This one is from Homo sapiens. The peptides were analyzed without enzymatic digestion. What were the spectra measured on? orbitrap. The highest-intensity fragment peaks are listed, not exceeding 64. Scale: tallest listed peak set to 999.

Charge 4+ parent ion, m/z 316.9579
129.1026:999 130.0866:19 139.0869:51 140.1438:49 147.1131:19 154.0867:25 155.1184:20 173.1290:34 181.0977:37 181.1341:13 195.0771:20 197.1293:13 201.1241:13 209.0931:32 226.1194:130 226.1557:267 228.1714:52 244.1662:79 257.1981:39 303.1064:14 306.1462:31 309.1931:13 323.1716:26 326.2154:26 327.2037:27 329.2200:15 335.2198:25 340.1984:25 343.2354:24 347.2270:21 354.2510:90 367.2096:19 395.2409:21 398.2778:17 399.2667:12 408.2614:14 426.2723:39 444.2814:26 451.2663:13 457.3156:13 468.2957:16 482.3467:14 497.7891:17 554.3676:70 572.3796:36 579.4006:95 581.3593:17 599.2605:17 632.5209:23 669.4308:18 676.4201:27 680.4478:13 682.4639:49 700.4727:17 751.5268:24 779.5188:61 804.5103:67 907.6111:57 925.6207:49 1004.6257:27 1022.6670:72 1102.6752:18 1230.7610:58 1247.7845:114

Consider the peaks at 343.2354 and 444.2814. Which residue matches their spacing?
Between the peaks lies a gap of 101.0460, matching threonine (T), for which the residue mass is 101.0477.

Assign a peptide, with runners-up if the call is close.
  KNPKKPKTVKP (95%)

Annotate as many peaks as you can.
{"b2-NH3": 226.12, "y2-H2O": 226.16, "y2": 244.17, "int PKT-H2O": 309.19, "b3-NH3": 323.17, "y6-H2O++": 326.22, "int PKT": 327.20, "int KTV": 329.22, "y6++": 335.22, "b3": 340.20, "y3": 343.24, "b6++": 347.23, "int PKK": 354.25, "y7++": 399.27, "y4-H2O": 426.27, "y4": 444.28, "b4-NH3": 451.27, "int KTVK": 457.32, "b4": 468.30, "int KKPK": 482.35, "y5-H2O": 554.37, "y5": 572.38, "int PKKPK": 579.40, "y6": 669.43, "b6-NH3": 676.42, "int PKKPKT": 680.45, "y7-H2O": 779.52, "b7-NH3": 804.51, "y8-H2O": 907.61, "y8": 925.62, "b9-NH3": 1004.63, "y9": 1022.67}